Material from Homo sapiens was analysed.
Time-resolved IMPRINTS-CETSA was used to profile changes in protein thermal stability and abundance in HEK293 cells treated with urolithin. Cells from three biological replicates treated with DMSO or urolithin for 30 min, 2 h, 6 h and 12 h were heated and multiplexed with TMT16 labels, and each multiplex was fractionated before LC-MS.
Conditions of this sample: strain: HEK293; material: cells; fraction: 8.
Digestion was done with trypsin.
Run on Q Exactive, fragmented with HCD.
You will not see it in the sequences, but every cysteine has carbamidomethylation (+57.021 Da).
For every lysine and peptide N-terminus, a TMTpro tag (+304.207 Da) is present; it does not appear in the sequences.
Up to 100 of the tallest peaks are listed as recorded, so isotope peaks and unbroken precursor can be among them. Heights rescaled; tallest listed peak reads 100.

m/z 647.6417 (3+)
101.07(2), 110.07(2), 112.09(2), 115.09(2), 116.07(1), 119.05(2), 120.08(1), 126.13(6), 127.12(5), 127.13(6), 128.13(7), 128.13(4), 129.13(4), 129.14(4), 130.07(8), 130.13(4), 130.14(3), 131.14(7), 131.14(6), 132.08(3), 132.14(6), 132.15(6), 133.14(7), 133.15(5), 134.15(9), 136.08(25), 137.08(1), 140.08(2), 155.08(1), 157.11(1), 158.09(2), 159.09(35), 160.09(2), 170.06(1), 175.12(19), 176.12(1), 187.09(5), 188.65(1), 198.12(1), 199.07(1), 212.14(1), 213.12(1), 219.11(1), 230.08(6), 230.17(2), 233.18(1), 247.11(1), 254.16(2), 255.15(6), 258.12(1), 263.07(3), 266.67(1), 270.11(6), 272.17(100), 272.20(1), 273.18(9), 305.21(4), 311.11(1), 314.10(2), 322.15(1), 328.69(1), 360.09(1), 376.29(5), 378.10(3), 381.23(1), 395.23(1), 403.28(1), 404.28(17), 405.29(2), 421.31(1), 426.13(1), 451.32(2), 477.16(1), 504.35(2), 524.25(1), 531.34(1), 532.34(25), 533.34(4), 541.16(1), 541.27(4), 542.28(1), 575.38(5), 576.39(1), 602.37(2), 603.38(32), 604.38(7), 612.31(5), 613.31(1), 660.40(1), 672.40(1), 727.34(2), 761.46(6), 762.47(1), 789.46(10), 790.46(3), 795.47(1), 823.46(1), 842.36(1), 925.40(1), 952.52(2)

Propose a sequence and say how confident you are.
1. VQAWYM[Oxidation]DDAPGDPR (very high, 99%)

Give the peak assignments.
y_1 +R: 175.12
y_2 +P: 272.17
y_5 +PGD: 541.27
y_6 +A: 612.31
y_7 +D: 727.34
y_8 +D: 842.36
b_1 +V: 404.28
b_2 +Q: 532.34
b_3 +A: 603.38
b_4 +W: 789.46
b_5 +Y: 952.52
y_1-18: 157.11
y_1-17: 158.09
y_2-18: 254.16
y_2-17: 255.15
y_5-17: 524.25
y_9-64: 925.40
a_1: 376.29
a_2: 504.35
a_3: 575.38
a_4: 761.46
int. PG: 155.08
int. AW: 258.12
int. M[Oxidation]D: 263.07
int. PGD: 270.11
int. YM[Oxidation]: 311.11
int. M[Oxidation]DD: 378.10
int. YM[Oxidation]D: 426.13
int. YM[Oxidation]DD: 541.16
immonium Q: 101.07
immonium R-17: 112.09
immonium Y: 136.08
immonium W: 159.09
whole tag: 305.21
tag reporter: 126.13
tag reporter: 127.12
tag reporter: 127.13
tag reporter: 128.13
tag reporter: 128.13
tag reporter: 129.13
tag reporter: 129.14
tag reporter: 130.13
tag reporter: 130.14
tag reporter: 131.14
tag reporter: 131.14
tag reporter: 132.14
tag reporter: 132.15
tag reporter: 133.14
tag reporter: 133.15
tag reporter: 134.15
immonium Y iso1: 137.08
immonium W iso1: 160.09
y_1 iso1: 176.12
y_2 iso1: 273.18
b_1 iso1: 405.29
b_2 iso1: 533.34
y_5 iso1: 542.28
a_3 iso1: 576.39
b_3 iso1: 604.38
y_6 iso1: 613.31
a_4 iso1: 762.47
b_4 iso1: 790.46

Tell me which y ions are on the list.
y1, y2, y5, y6, y7 and y8.

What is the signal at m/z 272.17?
m/z 272.17, ion y_2, the last 2 residues (PR), charge 1+.

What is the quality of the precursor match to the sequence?
The m/z calculates to 647.6426, so the error is -1.4 ppm.